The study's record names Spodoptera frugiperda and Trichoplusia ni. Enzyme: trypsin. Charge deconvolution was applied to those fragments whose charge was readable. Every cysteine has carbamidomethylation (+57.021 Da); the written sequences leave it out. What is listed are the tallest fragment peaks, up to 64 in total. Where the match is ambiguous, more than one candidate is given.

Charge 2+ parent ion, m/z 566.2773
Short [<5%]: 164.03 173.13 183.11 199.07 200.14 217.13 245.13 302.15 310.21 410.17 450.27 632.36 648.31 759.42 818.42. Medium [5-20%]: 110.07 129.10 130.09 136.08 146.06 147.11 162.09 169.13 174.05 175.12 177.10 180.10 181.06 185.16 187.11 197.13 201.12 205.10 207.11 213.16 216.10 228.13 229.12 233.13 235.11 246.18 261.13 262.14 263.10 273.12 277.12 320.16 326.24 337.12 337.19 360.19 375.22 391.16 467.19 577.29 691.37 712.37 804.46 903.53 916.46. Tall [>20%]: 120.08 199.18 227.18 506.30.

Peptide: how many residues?
It contains 9 residues.

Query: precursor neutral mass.
With 1.00728 as the proton mass, (m/z − 1.00728) × 2 = 1130.540 Da.

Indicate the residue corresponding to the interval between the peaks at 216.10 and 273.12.
The match is glycine (G): gap 57.02, residue mass 57.02.

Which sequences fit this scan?
* SQGFFDLW(kyn)K [90%]

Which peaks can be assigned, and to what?
F immonium 120.08, y1-H2O 129.10, y1-NH3 130.09, y1 147.11, b2-NH3 199.07, b2 216.10, b3 273.12, y2-NH3 320.16, y2 337.19, internal FFD 410.17, y3 450.27, internal GFFD 467.19, y5 712.37, y7 916.46

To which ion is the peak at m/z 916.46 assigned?
m/z 916.46 is identified as y7, representing the last 7 residues (GFFDLWK), charge 1+.

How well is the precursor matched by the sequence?
Calculated m/z 566.2771 implies an error of +0.3 ppm.

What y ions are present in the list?
y1, y2, y3, y5 and y7.

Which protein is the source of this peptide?
4'-phosphopantetheine phosphatase (SFRICE_000398, A0A2H1WDB9, Spodoptera frugiperda), residues 100 to 108 (other genes whose proteins hold it: 2).